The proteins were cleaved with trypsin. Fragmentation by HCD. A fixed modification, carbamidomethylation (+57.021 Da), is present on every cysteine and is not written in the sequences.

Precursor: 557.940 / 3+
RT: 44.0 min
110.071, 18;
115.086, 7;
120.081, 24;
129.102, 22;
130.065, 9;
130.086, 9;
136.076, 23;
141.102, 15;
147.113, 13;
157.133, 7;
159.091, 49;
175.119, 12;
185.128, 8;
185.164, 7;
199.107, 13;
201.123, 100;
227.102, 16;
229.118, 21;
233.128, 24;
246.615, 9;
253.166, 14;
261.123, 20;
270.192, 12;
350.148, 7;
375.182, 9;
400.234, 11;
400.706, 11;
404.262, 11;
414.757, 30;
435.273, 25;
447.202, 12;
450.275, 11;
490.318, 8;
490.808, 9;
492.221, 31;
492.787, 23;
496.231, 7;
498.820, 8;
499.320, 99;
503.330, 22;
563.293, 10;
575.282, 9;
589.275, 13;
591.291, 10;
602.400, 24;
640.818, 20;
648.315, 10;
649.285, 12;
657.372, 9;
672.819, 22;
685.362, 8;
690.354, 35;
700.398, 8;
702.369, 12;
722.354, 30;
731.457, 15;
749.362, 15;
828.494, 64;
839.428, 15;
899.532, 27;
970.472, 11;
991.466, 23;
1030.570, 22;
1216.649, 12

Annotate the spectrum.
110.071 immonium H | 120.081 immonium F | 129.102 y1-H2O | 130.086 y1-NH3 | 147.113 y1 | 201.123 a2 | 229.118 b2 | 640.818 y10-CH4SO++ | 672.819 y10++ | 690.354 y11-CH4SO++ | 702.369 y5 | 722.354 y11++ | 839.428 y6 | 970.472 y7

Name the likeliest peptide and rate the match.
DIVNM[+15.9949]LMHHDRFK
Assignment confidence: very likely, 95%
Probably mixed in: RSTM[+15.9949]VGTPYWMAPEVVTRK, 4+, precursor 557.04. Ions: 404.262 y3 | 492.221 b4 | 503.330 y4 | 591.291 b5 | 602.400 y5 | 648.315 b6 | 749.362 b7 | 828.494 y7 | 899.532 y8 | 1030.570 y9 | 1216.649 y10